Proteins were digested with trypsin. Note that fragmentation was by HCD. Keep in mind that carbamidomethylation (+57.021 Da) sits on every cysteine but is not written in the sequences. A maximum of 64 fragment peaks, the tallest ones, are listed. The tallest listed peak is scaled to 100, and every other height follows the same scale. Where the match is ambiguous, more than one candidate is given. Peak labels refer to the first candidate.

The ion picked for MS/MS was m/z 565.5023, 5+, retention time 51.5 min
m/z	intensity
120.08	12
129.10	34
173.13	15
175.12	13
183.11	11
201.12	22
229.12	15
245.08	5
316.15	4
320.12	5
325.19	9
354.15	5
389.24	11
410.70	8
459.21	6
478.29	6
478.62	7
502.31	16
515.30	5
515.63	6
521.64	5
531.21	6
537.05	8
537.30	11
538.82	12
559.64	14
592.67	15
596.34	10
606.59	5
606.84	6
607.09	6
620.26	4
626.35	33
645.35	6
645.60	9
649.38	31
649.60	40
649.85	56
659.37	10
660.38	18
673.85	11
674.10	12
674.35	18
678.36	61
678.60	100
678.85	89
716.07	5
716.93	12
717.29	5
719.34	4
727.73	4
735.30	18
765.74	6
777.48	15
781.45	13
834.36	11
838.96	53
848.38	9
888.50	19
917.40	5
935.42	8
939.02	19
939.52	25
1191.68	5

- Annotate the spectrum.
  175.12,y1
502.31,y4
649.38,y5
325.19,y5^2+
777.48,y6
389.24,y6^2+
538.82,y8^2+
1191.68,y9
596.34,y9^2+
660.38,y10^2+
716.93,y11^2+
478.29,y11^3+
781.45,y12^2+
838.96,y13^2+
559.64,y13^3+
888.50,y14^2+
592.67,y14^3+
939.02,y15^2+
626.35,y15^3+
659.37,y16^3+
765.74,y19^3+
229.12,b2
848.38,b8
201.12,a2
316.15,internal-TVD
320.12,internal-DGF
120.08,F immonium
478.62,y11^3+ iso1
939.52,y15^2+ iso1

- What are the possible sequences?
  IDGDKDGFVTVDELKDWIKFAQKR (confidence 0.99)

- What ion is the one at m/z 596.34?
  m/z 596.34, ion y9^2+, the last 9 residues (DWIKFAQKR), charge 2+.

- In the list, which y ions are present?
  y1, y4, y5, y6, y8, y9, y10, y11, y12, y13, y14, y15, y16 and y19.

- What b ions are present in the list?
  b2 and b8.